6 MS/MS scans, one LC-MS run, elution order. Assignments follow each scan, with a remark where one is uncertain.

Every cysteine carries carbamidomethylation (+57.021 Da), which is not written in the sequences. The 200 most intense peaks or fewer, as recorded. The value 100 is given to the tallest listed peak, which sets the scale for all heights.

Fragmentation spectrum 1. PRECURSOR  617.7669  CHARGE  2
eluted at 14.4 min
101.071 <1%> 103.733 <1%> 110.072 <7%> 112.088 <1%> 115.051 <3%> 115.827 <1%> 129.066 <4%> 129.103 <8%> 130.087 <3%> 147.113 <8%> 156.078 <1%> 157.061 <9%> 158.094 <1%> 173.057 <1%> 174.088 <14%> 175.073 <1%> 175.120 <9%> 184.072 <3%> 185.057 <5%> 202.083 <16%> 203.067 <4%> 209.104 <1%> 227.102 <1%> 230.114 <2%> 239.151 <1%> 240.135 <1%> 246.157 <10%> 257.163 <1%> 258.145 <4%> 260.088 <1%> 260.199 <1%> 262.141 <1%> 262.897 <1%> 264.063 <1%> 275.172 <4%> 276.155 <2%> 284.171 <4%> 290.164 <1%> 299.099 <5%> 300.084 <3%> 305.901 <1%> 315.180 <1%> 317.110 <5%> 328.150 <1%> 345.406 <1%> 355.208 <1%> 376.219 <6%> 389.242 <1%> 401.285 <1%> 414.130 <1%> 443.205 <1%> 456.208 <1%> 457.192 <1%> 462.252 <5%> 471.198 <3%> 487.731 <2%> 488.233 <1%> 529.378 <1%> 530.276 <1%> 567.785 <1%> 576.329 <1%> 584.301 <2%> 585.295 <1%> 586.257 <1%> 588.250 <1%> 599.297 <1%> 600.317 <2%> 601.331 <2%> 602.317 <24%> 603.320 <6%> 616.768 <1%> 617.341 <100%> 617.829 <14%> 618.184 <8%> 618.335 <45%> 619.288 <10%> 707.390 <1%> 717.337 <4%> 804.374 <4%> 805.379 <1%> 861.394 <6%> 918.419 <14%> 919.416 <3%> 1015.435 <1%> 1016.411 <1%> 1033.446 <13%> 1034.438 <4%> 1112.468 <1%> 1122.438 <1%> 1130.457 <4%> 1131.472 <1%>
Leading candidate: NSDGGSDPETQK
Confidence in the match: 99%
PTMs: none
Matched intensity: 39%
Source protein: WW domain-binding protein 4 (WBP4, O75554)
Neutral mass: 1233.519 Da
Marked peaks:
mz,ion
147.113,y1
275.172,y2
376.219,y3
602.317,y5
717.337,y6
804.374,y7
861.394,y8
918.419,y9
1033.446,y10
202.083,b2
317.110,b3
129.103,y1-H2O
130.087,y1-NH3
257.163,y2-H2O
258.145,y2-NH3
584.301,y5-H2O
585.295,y5-NH3
1015.435,y10-H2O
1016.411,y10-NH3
184.072,b2-H2O
185.057,b2-NH3
299.099,b3-H2O
300.084,b3-NH3
414.130,b5-NH3
174.088,a2
115.051,internal GG
173.057,internal DG
175.073,internal SD-CO
203.067,internal SD
227.102,internal PE
230.114,internal TQ
260.088,internal SDG
328.150,internal PET
456.208,internal PETQ
101.071,imm(Q)
603.320,y5 isotope
805.379,y7 isotope
919.416,y9 isotope

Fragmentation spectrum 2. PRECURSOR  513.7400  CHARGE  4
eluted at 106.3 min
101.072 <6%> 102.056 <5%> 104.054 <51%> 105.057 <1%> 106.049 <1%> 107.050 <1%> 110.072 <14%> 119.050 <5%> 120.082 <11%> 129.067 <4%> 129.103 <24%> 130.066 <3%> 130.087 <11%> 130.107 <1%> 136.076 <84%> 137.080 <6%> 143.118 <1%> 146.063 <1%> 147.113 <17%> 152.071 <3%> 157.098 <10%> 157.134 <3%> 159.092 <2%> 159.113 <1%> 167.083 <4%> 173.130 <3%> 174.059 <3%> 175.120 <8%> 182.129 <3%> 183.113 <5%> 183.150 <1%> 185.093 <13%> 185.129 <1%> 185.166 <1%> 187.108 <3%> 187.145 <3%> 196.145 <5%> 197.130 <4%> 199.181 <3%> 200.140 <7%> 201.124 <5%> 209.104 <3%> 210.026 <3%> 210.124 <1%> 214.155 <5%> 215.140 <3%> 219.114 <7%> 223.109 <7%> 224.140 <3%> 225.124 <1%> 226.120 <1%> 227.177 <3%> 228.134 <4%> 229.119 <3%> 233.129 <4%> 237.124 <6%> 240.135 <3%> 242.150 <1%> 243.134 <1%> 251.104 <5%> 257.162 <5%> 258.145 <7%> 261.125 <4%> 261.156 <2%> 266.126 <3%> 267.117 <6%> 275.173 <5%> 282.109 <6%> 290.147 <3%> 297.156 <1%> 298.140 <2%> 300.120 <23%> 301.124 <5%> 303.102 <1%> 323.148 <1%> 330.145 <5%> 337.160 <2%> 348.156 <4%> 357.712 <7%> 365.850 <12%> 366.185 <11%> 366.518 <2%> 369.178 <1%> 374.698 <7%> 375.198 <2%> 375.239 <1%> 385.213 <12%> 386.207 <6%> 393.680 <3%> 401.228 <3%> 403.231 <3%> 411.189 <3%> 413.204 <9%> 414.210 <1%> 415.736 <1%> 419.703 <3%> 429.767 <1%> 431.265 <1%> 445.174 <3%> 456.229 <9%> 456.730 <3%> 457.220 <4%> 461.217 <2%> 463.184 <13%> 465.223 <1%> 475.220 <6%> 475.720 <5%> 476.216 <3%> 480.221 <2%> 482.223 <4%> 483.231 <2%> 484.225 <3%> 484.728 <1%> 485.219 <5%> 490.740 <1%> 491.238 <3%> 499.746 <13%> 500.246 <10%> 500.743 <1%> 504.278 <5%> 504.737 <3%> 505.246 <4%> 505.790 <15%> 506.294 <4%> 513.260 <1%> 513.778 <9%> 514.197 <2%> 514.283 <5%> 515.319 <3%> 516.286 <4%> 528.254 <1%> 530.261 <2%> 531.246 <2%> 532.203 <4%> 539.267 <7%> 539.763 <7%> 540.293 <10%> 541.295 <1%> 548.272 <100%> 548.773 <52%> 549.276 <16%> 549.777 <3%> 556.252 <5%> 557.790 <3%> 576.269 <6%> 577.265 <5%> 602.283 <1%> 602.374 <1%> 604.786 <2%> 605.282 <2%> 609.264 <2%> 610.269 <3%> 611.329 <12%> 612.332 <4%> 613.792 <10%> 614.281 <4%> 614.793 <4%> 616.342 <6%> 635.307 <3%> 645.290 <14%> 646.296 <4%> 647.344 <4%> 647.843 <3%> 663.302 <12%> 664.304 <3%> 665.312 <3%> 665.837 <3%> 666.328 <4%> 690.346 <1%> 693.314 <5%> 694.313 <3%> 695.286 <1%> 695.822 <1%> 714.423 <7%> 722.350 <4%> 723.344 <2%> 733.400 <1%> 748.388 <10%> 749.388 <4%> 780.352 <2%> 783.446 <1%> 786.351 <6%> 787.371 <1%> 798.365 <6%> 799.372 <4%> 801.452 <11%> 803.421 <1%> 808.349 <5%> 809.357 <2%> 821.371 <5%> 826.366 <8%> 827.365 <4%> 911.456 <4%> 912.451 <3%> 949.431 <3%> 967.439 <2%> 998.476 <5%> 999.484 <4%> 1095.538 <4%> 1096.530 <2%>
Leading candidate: YPSDISYMPSYHAHQQK
Confidence in the match: 98%
PTMs: none
Matched intensity: 68%
Source protein: Friend leukemia integration 1 transcription factor (FLI1, Q01543)
Neutral mass: 2050.931 Da
Marked peaks:
mz,ion
147.113,y1
275.173,y2
403.231,y3
540.293,y4
611.329,y5
748.388,y6
374.698,y6^2
911.456,y7
456.229,y7^2
998.476,y8
499.746,y8^2
1095.538,y9
548.272,y9^2
365.850,y9^3
613.792,y10^2
261.125,b2
348.156,b3
463.184,b4
576.269,b5
663.302,b6
826.366,b7
129.103,y1-H2O
130.087,y1-NH3
257.162,y2-H2O
258.145,y2-NH3
386.207,y3-NH3
490.740,y8-H2O^2
539.267,y9-H2O^2
539.763,y9-NH3^2
604.786,y10-H2O^2
330.145,b3-H2O
445.174,b4-H2O
645.290,b6-H2O
808.349,b7-H2O
233.129,a2
635.307,a6
798.365,a7
157.098,internal PS-CO
167.083,internal PS-H2O
173.130,internal IS-CO
183.113,internal IS-H2O
185.093,internal PS
201.124,internal IS
209.104,internal HA
223.109,internal SY-CO
229.119,internal DI
251.104,internal SY
266.126,internal HQ
282.109,internal PSD-H2O
300.120,internal PSD
413.204,internal PSDI
465.223,internal AHQQ
485.219,internal PSYH
556.252,internal PSYHA
693.314,internal PSYHAH
101.072,imm(Q)
104.054,imm(M)
110.072,imm(H)
136.076,imm(Y)
105.057,imm(M) isotope
130.107,y1-H2O isotope
137.080,imm(Y) isotope
301.124,internal PSD isotope
366.185,y9^3 isotope
366.518,y9^3 2nd isotope
375.198,y6^2 isotope
414.210,internal PSDI isotope
456.730,y7^2 isotope
500.246,y8^2 isotope
500.743,y8^2 2nd isotope
541.295,y4 isotope
548.773,y9^2 isotope
549.276,y9^2 2nd isotope
549.777,y9^2 3rd isotope
605.282,y10-H2O^2 isotope
612.332,y5 isotope
646.296,b6-H2O isotope
664.304,b6 isotope
665.312,b6 2nd isotope
694.313,internal PSYHAH isotope
749.388,y6 isotope
799.372,a7 isotope
809.357,b7-H2O isotope
827.365,b7 isotope
999.484,y8 isotope

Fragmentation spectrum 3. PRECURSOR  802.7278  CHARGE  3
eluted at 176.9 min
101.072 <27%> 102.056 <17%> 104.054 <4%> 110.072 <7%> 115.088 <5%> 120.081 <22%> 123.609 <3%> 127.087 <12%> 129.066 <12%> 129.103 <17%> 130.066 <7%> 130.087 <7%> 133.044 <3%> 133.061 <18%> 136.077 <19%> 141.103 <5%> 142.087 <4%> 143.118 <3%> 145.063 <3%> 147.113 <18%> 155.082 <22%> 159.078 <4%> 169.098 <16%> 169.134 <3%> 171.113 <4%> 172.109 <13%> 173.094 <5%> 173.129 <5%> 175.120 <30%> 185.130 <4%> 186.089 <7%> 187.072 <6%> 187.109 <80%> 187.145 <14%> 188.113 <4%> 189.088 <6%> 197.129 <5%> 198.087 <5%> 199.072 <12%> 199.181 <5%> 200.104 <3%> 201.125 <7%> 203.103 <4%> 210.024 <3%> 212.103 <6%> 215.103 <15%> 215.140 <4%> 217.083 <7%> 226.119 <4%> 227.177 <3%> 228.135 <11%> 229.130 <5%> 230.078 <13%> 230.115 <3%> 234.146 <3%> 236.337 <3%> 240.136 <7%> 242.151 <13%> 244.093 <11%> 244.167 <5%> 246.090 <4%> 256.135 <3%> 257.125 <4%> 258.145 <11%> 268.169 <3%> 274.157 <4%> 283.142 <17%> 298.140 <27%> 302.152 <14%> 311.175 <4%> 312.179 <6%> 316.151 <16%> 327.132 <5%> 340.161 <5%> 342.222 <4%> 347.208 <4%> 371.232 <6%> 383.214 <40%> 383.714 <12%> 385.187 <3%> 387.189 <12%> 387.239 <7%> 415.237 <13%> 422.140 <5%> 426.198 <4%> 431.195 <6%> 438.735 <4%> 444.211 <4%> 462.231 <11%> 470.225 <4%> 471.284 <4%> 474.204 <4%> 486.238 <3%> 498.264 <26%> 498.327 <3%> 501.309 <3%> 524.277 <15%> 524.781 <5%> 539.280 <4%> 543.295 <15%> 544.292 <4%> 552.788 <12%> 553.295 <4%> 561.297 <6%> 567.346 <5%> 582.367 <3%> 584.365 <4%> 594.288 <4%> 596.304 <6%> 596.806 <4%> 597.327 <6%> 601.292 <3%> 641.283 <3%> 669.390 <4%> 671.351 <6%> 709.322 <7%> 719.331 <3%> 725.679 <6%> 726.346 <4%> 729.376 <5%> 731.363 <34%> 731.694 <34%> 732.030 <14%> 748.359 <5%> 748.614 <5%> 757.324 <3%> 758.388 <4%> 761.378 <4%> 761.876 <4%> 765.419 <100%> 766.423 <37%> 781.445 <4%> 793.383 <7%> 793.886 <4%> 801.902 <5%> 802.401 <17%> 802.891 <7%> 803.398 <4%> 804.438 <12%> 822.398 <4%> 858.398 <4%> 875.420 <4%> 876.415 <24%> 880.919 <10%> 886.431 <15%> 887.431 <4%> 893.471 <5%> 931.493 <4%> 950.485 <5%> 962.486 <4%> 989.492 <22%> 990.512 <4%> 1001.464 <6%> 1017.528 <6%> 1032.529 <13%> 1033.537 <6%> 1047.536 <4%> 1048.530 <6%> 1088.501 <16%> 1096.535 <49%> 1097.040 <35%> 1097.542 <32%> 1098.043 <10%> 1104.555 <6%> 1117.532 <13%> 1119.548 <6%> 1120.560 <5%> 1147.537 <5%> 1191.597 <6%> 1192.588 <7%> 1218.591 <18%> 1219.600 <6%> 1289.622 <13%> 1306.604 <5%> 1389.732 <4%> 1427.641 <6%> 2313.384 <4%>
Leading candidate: DVPGFLQQ(+0.98)SQNSGPGQPAVWHR
Confidence in the match: 40%
Not ruled out: DVPGFLQ(+0.98)QSQNSGPGQPAVWHR (confidence 35%); DVPGFLQQSQN(+0.98)SGPGQPAVWHR (confidence 15%); DVPGFLQQSQ(+0.98)NSGPGQPAVWHR (confidence 10%)
The peaks do not settle the modification site.
Source protein: 26S proteasome non-ATPase regulatory subunit 13 (PSMD13, Q9UNM6)
Neutral mass: 2405.162 Da
Marked peaks for the leading candidate:
mz,ion
175.120,y1
312.179,y2
498.264,y3
597.327,y4
765.419,y6
383.214,y6^2
893.471,y7
950.485,y8
1047.536,y9
524.277,y9^2
1104.555,y10
552.788,y10^2
1191.597,y11
596.304,y11^2
1096.535,y20^2
731.363,y20^3
215.103,b2
886.431,b8
438.735,y7-NH3^2
880.919,y16-NH3^2
187.109,a2
212.103,internal GPG
283.142,internal PGQ
302.152,internal PGF
340.161,internal GPGQ
415.237,internal PGFL
543.295,internal PGFLQ
101.072,imm(Q)
110.072,imm(H)
120.081,imm(F)
188.113,a2 isotope
383.714,y6^2 isotope
524.781,y9^2 isotope
596.806,y11^2 isotope
731.694,y20^3 isotope
732.030,y20^3 2nd isotope
766.423,y6 isotope
887.431,b8 isotope
1097.040,y20^2 isotope
1097.542,y20^2 2nd isotope
1098.043,y20^2 3rd isotope

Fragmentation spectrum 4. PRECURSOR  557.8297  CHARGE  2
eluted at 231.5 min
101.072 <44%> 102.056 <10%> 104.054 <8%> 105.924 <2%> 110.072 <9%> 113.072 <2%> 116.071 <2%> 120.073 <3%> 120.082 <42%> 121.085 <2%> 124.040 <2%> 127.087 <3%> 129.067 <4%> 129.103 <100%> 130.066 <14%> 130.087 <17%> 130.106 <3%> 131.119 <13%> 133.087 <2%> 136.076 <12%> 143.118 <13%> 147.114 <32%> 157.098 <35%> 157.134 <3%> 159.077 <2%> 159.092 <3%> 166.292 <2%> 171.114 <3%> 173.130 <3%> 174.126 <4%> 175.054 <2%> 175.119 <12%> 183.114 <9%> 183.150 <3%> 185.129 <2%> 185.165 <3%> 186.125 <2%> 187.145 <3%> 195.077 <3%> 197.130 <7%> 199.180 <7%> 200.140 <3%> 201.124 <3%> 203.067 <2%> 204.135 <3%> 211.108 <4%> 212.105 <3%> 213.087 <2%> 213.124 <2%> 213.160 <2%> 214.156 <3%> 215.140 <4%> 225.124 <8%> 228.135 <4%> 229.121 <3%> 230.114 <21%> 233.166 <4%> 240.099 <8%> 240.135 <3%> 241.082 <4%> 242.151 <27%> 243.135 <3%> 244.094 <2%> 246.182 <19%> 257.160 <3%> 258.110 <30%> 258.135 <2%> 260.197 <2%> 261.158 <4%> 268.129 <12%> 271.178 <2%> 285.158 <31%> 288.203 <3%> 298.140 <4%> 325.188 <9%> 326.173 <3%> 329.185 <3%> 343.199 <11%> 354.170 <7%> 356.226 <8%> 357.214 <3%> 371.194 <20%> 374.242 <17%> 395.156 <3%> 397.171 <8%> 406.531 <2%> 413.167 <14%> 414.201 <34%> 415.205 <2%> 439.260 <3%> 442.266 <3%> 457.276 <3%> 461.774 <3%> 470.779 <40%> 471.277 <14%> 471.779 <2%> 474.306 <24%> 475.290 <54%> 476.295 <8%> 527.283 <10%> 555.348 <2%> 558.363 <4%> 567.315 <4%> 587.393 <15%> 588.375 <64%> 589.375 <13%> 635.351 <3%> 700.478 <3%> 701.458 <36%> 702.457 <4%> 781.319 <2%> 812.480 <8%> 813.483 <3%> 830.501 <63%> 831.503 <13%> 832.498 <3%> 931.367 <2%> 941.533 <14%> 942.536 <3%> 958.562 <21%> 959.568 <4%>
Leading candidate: (+43.01)-IQEILTQVK
Confidence in the match: 99%
PTMs: carbamylation on the N-terminus
Matched intensity: 69%
Source protein: Insulin-like growth factor 2 mRNA-binding protein 3 (IGF2BP3, O00425)
Neutral mass: 1113.645 Da
Marked peaks:
mz,ion
147.114,y1
246.182,y2
374.242,y3
475.290,y4
588.375,y5
701.458,y6
830.501,y7
958.562,y8
157.098,b1
285.158,b2
414.201,b3
527.283,b4
130.087,y1-NH3
357.214,y3-NH3
457.276,y4-H2O
941.533,y8-NH3
470.779,y8-H2O^2
268.129,b2-NH3
397.171,b3-NH3
129.103,a1
257.160,a2
187.145,internal LT-CO
197.130,internal LT-H2O
200.140,internal QV-CO
212.105,internal TQ-H2O
215.140,internal LT
225.124,internal EI-H2O
228.135,internal QV
230.114,internal TQ
240.099,internal QE-H2O
243.135,internal EI
258.110,internal QE
325.188,internal LTQ-H2O
329.185,internal TQV
343.199,internal LTQ
371.194,internal QEI
442.266,internal LTQV
101.072,imm(Q)
102.056,imm(E)
130.106,a1 isotope
415.205,b3 isotope
471.277,y8-H2O^2 isotope
471.779,y8-H2O^2 2nd isotope
476.295,y4 isotope
589.375,y5 isotope
702.457,y6 isotope
831.503,y7 isotope
942.536,y8-NH3 isotope
959.568,y8 isotope

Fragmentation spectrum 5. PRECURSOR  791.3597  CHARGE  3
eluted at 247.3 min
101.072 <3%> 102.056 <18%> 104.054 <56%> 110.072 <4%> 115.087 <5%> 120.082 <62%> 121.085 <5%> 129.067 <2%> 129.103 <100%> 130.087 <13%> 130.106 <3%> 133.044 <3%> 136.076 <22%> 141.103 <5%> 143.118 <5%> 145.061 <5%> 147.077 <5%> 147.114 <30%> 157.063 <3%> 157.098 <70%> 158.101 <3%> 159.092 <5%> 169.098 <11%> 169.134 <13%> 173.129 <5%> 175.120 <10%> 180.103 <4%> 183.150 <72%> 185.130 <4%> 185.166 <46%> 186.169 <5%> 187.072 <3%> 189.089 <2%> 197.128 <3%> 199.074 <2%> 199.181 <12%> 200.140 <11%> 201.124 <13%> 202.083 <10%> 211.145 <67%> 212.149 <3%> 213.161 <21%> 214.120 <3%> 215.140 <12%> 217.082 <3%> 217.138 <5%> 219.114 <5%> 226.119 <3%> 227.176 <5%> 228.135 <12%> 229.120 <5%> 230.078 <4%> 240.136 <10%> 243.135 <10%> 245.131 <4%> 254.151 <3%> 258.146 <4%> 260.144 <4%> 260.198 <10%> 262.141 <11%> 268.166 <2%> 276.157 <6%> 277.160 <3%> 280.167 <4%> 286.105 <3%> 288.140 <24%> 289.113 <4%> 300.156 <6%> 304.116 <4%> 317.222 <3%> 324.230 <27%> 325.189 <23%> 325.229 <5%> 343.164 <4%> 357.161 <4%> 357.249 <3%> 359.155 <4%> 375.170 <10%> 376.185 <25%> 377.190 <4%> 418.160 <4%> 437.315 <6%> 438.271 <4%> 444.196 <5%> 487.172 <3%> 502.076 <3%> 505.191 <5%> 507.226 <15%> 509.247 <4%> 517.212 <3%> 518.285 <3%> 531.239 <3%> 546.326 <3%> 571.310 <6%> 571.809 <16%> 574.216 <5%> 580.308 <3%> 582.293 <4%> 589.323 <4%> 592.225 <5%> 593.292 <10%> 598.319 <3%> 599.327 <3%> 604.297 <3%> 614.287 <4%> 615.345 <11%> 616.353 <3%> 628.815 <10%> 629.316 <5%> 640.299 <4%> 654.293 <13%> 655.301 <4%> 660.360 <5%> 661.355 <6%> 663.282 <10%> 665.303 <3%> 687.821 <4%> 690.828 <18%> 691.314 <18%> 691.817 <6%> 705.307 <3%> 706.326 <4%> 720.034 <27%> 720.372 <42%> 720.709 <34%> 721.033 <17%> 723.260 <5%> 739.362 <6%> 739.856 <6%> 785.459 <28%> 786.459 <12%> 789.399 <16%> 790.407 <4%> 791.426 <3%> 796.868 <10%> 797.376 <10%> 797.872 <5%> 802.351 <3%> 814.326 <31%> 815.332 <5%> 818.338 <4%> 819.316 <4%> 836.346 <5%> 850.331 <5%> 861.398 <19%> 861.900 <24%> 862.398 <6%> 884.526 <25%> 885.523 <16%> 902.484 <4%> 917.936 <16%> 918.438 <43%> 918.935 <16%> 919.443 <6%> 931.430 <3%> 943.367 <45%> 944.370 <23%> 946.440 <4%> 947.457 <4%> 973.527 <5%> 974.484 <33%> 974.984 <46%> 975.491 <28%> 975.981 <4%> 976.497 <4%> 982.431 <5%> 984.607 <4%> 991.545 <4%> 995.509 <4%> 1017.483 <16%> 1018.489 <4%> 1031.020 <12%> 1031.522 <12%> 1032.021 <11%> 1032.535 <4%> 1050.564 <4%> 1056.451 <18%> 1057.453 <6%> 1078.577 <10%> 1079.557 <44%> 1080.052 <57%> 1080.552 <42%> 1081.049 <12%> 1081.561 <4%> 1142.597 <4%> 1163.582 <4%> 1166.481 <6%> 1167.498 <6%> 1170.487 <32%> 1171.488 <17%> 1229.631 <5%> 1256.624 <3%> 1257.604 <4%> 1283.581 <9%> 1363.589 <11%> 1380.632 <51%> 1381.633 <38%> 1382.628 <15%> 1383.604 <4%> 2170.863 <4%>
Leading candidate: (+43.01)-LMSSNSTDLPLNIECFMNDK
Confidence in the match: 99%
PTMs: carbamylation on the N-terminus
Matched intensity: 36%
Source protein: Heat shock protein 105 kDa (HSPH1, Q92598)
Neutral mass: 2371.057 Da
Marked peaks:
mz,ion
147.114,y1
262.141,y2
376.185,y3
507.226,y4
654.293,y5
814.326,y6
943.367,y7
1056.451,y8
1170.487,y9
1283.581,y10
1380.632,y11
690.828,y11^2
157.098,b1
288.140,b2
375.170,b3
663.282,b6
130.087,y1-NH3
359.155,y3-NH3
357.161,b3-H2O
444.196,b4-H2O
129.103,a1
260.144,a2
286.105,internal STD-H2O
304.116,internal STD
324.230,internal LPL
325.189,internal PLN
418.160,internal NSTD
438.271,internal LPLN
517.212,internal NIEC
102.056,imm(E)
104.054,imm(M)
120.082,imm(F)
133.044,imm(C(cam))
121.085,imm(F) isotope
130.106,a1 isotope
158.101,b1 isotope
377.190,y3 isotope
655.301,y5 isotope
815.332,y6 isotope
944.370,y7 isotope
1057.453,y8 isotope
1171.488,y9 isotope
1381.633,y11 isotope
1382.628,y11 2nd isotope

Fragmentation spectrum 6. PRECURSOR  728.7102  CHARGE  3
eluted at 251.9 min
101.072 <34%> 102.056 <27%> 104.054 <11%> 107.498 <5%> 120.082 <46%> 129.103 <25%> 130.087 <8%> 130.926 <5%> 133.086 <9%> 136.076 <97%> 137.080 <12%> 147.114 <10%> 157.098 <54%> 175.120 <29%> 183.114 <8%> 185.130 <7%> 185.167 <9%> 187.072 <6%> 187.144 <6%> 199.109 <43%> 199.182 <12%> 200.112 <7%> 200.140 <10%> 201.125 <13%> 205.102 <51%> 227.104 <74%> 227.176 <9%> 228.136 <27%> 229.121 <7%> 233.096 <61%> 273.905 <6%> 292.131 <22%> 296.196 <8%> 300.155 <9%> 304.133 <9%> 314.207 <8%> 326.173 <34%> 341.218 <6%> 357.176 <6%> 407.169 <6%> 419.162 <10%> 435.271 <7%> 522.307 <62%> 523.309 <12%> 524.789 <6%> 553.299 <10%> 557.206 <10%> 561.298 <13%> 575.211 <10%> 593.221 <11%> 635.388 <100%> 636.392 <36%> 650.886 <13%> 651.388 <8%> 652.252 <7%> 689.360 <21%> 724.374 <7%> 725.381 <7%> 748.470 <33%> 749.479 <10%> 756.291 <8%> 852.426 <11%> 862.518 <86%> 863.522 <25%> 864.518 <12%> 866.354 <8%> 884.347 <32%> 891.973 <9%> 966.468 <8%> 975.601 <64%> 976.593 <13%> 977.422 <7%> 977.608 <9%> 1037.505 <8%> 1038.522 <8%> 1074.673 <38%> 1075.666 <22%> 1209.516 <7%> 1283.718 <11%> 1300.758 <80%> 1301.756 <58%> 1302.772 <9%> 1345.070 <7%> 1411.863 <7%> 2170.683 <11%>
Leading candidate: TMADSSYQPEVLNILSFLR
Confidence in the match: 99%
PTMs: none
Matched intensity: 78%
Source protein: Fermitin family homolog 1 (FERMT1, Q9BQL6)
Neutral mass: 2183.109 Da
Marked peaks:
mz,ion
175.120,y1
435.271,y3
522.307,y4
635.388,y5
748.470,y6
862.518,y7
975.601,y8
1074.673,y9
1300.758,y11
650.886,y11^2
233.096,b2
304.133,b3
419.162,b4
593.221,b6
756.291,b7
884.347,b8
1209.516,b11
575.211,b6-H2O
205.102,a2
183.114,internal LS-H2O
187.072,internal AD
199.109,internal PE-CO
199.182,internal IL-CO
200.140,internal LN-CO
201.125,internal LS
227.104,internal PE
227.176,internal IL
228.136,internal LN
229.121,internal EV
292.131,internal YQ
296.196,internal ILS-H2O
314.207,internal ILS
326.173,internal PEV
341.218,internal LNI
553.299,internal PEVLN
101.072,imm(Q)
102.056,imm(E)
104.054,imm(M)
120.082,imm(F)
136.076,imm(Y)
137.080,imm(Y) isotope
200.112,internal PE-CO isotope
523.309,y4 isotope
636.392,y5 isotope
651.388,y11^2 isotope
749.479,y6 isotope
863.522,y7 isotope
864.518,y7 2nd isotope
1301.756,y11 isotope

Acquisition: Species of origin: Homo sapiens. Sample conditions: material: cell line; strain: TYKNU. The protease here was trypsin. The method of fragmentation was HCD.